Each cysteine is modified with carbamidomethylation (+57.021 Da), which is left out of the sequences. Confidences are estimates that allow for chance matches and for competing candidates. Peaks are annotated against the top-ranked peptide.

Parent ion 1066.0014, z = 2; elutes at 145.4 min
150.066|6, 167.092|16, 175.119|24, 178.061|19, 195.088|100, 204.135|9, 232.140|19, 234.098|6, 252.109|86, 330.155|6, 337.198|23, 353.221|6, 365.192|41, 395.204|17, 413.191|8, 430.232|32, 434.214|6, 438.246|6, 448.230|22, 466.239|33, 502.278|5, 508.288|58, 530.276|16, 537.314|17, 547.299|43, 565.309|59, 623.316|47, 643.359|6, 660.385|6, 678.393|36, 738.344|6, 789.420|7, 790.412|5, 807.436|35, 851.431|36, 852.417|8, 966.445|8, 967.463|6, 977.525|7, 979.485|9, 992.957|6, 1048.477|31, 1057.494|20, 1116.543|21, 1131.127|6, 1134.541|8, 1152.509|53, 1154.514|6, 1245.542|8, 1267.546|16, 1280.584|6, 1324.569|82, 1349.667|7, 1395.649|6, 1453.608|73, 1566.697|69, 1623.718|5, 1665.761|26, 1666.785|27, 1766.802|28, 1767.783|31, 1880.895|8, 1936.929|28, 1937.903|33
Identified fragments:
a2 167.092
y1 175.119
b2 195.088
y2 232.140
b3-H2O 234.098
b3 252.109
a4 337.198
b4 365.192
y3 395.204
a5 438.246
b5-H2O 448.230
b5 466.239
y4 508.288
a6 537.314
b6-H2O 547.299
b6 565.309
y5 623.316
b7-H2O 660.385
b7 678.393
y6 738.344
b8-H2O 789.420
b8 807.436
y7 851.431
y8 966.445
b10 979.485
precursor-NH3++ 1057.494
y10 1152.509
y11 1267.546
b13 1280.584
y12 1324.569
y13 1453.608
y14 1566.697
b16 1623.718
y15 1665.761
y16 1766.802
y18 1936.929
Match: GHGLTVLEGDGEDIDDLYGR [0.99]
PTMs: none; Formula: C90H139N25O35; Precursor mass error: +0.8 ppm; Share of listed intensity explained: 77%; Cleavages seen: 17 of 19; Precursor neutral mass: 2129.988 Da; Residues the ladder does not order: G1-H2, G11-E12

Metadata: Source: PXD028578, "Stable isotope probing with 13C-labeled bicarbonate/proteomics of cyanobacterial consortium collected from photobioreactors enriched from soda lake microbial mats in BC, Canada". Experimental condition: organism: cyanobacterial consortium (Candidatus Phormidium alkaliphilum with heterotrophic bacteria); material: cell pellet; treatment: 13C-bicarbonate (2% 13C); setting: stirred photobioreactor, 16:8 h light:dark. The digesting enzyme was trypsin. Instrument = Q Exactive; fragmentation = HCD.